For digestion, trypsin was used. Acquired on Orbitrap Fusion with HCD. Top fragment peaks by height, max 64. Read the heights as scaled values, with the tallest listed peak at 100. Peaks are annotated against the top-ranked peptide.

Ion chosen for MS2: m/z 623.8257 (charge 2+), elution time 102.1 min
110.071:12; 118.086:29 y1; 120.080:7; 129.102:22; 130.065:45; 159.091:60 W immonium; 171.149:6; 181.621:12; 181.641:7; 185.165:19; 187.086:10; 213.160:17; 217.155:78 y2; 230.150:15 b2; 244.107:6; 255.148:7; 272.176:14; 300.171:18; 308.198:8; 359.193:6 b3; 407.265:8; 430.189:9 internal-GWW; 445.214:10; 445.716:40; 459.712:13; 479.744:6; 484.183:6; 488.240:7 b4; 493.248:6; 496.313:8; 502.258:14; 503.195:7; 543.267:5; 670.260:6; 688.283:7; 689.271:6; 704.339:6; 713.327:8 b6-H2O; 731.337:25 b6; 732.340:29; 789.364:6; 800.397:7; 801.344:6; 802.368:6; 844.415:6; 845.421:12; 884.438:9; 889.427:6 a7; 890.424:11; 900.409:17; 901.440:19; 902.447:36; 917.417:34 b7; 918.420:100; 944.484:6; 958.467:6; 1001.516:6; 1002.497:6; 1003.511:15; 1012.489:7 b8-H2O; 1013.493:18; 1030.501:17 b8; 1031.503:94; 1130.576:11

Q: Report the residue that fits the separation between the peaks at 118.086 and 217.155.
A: Delta = 99.069; match: valine (V) (residue mass 99.068).

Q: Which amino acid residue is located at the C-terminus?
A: V = valine.

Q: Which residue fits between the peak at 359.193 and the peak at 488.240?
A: gap=129.047; residue=glutamate (E); residue mass=129.043

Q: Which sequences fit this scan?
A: TKEEGWWLVV [99%]

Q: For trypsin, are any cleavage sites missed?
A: Number missed: 1, directly after K2.

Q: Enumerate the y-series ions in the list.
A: y1 and y2.

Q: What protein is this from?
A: DExH-box ATP-dependent RNA helicase DExH12 (BRR2A, Q9SYP1), residues 2092 to 2101; it is shared, with other genes numbering 7.

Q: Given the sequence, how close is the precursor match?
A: The error is -2.0 ppm relative to the theoretical m/z of 623.8270.